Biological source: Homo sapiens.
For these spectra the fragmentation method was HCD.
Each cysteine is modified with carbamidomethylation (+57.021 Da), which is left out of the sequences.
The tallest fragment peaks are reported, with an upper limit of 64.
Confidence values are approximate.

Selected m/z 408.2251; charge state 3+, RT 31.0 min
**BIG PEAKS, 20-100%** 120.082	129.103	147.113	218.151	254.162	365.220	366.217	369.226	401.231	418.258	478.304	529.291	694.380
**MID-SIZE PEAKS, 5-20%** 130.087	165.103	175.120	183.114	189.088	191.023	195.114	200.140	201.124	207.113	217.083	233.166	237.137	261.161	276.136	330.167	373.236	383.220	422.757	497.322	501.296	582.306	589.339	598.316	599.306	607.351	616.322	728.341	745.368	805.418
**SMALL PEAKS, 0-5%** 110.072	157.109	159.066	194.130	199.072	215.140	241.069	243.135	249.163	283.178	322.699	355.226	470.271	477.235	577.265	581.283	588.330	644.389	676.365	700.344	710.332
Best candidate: RPFQSELFAK
P(correct): 50%
Lower-ranked matches: RPFQSEIFAK (50%)
The sequence fits with Ile and with Leu.
Neutral mass: 1221.653 Da
Assigned peaks for the leading candidate: immonium F at 120.082 | y1-H2O at 129.103 | y1-NH3 at 130.087 | y1 at 147.113 | y3++ at 183.114 | SE-CO internal at 189.088 | SE-H2O internal at 199.072 | y2-H2O at 200.140 | y2-NH3 at 201.124 | EL-CO internal at 215.140 | SE internal at 217.083 | y2 at 218.151 | LF-CO internal at 233.166 | b2-NH3 at 237.137 | EL internal at 243.135 | b2 at 254.162 | LF internal at 261.161 | FQ internal at 276.136 | SEL internal at 330.167 | y3 at 365.220 | a3 at 373.236 | b3-H2O at 383.220 | b3 at 401.231 | SELF internal at 477.235 | y4 at 478.304 | a4 at 501.296 | b4 at 529.291 | a5 at 588.330 | y5-H2O at 589.339 | b5-H2O at 598.316 | y5 at 607.351 | b5 at 616.322 | y6-H2O at 676.365 | y6 at 694.380 | b6-NH3 at 728.341 | b6 at 745.368 | y7-NH3 at 805.418